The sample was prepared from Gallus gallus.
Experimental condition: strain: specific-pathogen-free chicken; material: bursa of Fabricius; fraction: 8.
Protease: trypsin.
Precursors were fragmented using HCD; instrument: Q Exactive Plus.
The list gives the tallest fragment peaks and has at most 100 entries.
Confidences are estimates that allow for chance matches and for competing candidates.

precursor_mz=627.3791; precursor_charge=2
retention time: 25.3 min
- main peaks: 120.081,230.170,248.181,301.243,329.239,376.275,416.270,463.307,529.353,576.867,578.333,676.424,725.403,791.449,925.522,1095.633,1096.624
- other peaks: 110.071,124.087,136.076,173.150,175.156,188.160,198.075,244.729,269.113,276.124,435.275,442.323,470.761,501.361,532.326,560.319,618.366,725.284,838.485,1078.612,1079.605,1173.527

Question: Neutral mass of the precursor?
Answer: The expression (m/z − 1.00728) × 2 evaluates to 1252.744 Da.

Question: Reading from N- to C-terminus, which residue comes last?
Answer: Residue: lysine (K).

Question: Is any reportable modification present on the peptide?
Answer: Yes. Present: a TMT 6/10/11-plex tag on the N-terminus, deamidation on N5 and a TMT 6/10/11-plex tag on K7.

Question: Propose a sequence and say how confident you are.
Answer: (+229.16)-VSLFN(+0.98)SK(+229.16)
Certainty: 99%

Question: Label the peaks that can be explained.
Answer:
376.275 → y1
463.307 → y2
578.333 → y3
725.403 → y4
838.485 → y5
925.522 → y6
329.239 → b1
416.270 → b2
529.353 → b3
676.424 → b4
791.449 → b5
560.319 → y3-18
301.243 → a1
501.361 → a3
618.366 → precursor-18^2+
120.081 → imm. F
230.170 → tag ion